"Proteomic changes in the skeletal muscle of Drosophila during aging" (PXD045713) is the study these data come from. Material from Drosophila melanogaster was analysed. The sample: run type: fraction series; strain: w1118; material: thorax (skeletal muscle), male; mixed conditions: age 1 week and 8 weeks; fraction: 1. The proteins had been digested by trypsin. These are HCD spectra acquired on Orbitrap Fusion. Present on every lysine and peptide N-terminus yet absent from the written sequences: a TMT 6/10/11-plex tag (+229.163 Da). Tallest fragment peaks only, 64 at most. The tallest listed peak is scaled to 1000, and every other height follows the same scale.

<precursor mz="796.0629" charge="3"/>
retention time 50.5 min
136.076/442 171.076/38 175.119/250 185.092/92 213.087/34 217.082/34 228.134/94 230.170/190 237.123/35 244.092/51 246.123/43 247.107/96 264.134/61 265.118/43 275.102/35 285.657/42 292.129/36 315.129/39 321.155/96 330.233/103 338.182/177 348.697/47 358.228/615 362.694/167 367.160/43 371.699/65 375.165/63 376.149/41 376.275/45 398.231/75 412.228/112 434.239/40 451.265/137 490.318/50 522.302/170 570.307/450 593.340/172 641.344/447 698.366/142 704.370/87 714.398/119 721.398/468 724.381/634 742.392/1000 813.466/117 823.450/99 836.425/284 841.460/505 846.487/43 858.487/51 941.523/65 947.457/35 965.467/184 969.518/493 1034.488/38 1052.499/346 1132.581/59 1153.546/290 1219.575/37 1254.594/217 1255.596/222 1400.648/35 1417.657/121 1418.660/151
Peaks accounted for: 175.119 [y1], 338.182 [y2], 451.265 [y3], 522.302 [y4], 593.340 [y5], 721.398 [y6], 836.425 [y7], 965.467 [y8], 1052.499 [y9], 1153.546 [y10], 1254.594 [y11], 1417.657 [y12], 358.228 [b1], 570.307 [b3], 641.344 [b4], 742.392 [b5], 841.460 [b6], 969.518 [b7], 1132.581 [b8], 321.155 [y2-NH3], 434.239 [y3-NH3], 704.370 [y6-NH3], 947.457 [y8-H2O], 1034.488 [y9-H2O], 724.381 [b5-H2O], 823.450 [b6-H2O], 330.233 [a1], 714.398 [a5], 813.466 [a6], 941.523 [a7], 185.092 [internal PD-CO], 213.087 [internal PD], 217.082 [internal SE], 228.134 [internal VQ], 237.123 [internal YT-CO], 244.092 [internal DQ], 247.107 [internal YT-H2O], 264.134 [internal QY-CO], 265.118 [internal YT], 292.129 [internal QY], 315.129 [internal DQA], 136.076 [immonium Y], 230.170 [cleaved tag], 1255.596 [y11 13C], 1418.660 [y12 13C]
First choice: QPDATVQYTTSEDQAALYR
Confidence in the match: very strong
Formula: C100[13C]4H161N26[15N]O37 | Source protein: Peroxisomal multifunctional enzyme type 2 (Mfe2, Q9VXJ0) | Observed mass: 2385.167 Da